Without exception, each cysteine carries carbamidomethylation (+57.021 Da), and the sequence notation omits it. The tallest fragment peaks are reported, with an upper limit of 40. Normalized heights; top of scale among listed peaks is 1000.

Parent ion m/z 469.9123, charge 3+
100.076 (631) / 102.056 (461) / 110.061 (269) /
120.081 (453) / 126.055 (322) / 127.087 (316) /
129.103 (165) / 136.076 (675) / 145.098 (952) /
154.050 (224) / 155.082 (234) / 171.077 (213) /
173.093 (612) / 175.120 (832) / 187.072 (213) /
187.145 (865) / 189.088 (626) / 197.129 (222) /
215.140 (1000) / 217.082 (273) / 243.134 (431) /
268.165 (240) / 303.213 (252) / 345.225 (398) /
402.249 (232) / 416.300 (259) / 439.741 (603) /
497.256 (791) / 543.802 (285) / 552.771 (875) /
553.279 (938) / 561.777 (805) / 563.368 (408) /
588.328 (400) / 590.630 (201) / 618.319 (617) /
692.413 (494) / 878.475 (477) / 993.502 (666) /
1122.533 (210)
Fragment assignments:
Imm-E: 102.056
Imm-F: 120.081
a2+: 145.098
b2-H2O+: 155.082
b2+: 173.093
y1+: 175.120
int(GE): 187.072
int(TL-CO): 187.145
int(TL-H2O): 197.129
int(TL): 215.140
int(LE): 243.134
b3-H2O+: 268.165
y2+: 303.213
y3+: 416.300
y7++: 439.741
y8++: 497.256
y9-H2O++: 552.771
y9++: 561.777
y4+: 563.368
y10++: 618.319
y5+: 692.413
y7+: 878.475
y8+: 993.502
Likeliest peptide: ATLEDGEEFLKR, probability 99%
Mods: none | Calculated monoisotopic mass: 1406.7042 Da | Share of listed intensity explained: 67% | Backbone bonds with an ion: 9 of 11 | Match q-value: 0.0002 | Protein match: Uncharacterized protein (NEMVEDRAFT_v1g242530, A7S372) | Position in protein: 178-189 | Neutral mass: 1406.715 Da | Order not shown by the fragments: A1-T2, G6-E7

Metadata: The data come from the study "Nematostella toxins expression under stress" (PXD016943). Taxon: Nematostella vectensis. Proteins were cut into peptides with trypsin. Instrument used: Q Exactive. Fragmentation used: HCD.